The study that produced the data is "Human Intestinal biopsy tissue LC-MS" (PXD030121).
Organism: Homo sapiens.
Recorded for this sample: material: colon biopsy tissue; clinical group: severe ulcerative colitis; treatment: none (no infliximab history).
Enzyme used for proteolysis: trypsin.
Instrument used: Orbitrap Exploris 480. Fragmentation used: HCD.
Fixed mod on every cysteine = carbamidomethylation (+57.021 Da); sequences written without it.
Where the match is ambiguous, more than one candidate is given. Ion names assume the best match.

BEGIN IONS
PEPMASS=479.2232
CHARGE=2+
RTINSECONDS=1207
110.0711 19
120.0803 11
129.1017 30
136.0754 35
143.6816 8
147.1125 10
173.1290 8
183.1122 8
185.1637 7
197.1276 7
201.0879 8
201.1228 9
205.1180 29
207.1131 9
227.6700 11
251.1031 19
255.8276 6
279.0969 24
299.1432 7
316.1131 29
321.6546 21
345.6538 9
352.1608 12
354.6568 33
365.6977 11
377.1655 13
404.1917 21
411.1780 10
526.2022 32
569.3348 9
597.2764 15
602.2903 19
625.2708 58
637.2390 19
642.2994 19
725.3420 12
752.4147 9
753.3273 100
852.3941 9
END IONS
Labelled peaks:
- Imm-H, 110.07
- y2, 205.12
- int(HDV), 352.16
- b6(2+), 377.17
- b3, 411.18
- b4, 526.20
- a5, 597.28
- b5, 625.27
- b6, 753.33
- b7, 852.39
Possible identities:
#1 SWHDVQVS (confidence 0.95)
Elemental formula: C42H60N12O14
Monoisotopic mass: 956.4352 Da
Explained intensity: 41%
Bond coverage: 5 of 7
From protein: Tumor protein D54 (TPD52L2, O43399)
Position in protein: 96-103
Measured neutral mass: 956.432 Da
Residues the ladder does not order: S1-H3